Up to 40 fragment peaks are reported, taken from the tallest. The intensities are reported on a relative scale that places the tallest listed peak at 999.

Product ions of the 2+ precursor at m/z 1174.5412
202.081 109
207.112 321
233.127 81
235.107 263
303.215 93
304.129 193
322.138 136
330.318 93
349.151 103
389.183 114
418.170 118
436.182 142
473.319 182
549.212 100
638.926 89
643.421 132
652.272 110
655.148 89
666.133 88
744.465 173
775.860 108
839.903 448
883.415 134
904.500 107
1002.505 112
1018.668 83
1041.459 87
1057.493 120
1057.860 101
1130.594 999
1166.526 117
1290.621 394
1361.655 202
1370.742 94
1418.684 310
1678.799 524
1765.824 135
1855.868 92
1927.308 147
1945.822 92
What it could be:
#1 SFSFNSPYGAC[Carbamidomethyl]PEC[Carbamidomethyl]TGLGIRK, 95%
Modifications: carbamidomethylation on C11 and carbamidomethylation on C14
Molecular formula: C102H154N28O32S2
Calculated monoisotopic mass: 2347.0725 Da
Matched intensity: 78%
Bond coverage: 13 of 20
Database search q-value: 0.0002
Source protein: UvrABC system protein A (uvrA, A0QYW4)
Protein positions: 272-292
Taxon: Mycolicibacterium smegmatis
Measured neutral mass: 2347.068 Da
Fragment assignments: 202.08 NS internal | 207.11 a_2 | 235.11 b_2 | 303.22 y_2 | 304.13 b_3-H2O | 322.14 b_3 | 349.15 SFN internal | 389.18 PYGA internal | 436.18 SFNS internal | 473.32 y_4 | 549.21 PYGAC[Carbamidomethyl] internal | 643.42 y_6 | 652.27 b_6-H2O | 744.47 y_7 | 839.90 y_15^2 | 883.42 y_16^2 | 904.50 y_8 | 1057.49 y_19^2 | 1130.59 y_10 | 1290.62 y_11 | 1361.66 y_12 | 1418.68 y_13 | 1678.80 y_15 | 1765.82 y_16

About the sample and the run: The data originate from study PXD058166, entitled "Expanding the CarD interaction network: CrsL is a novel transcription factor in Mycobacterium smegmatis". The sample was prepared from Mycolicibacterium smegmatis. Proteins were subjected to digestion with trypsin. Instrument = Orbitrap Fusion Lumos; fragmentation = HCD.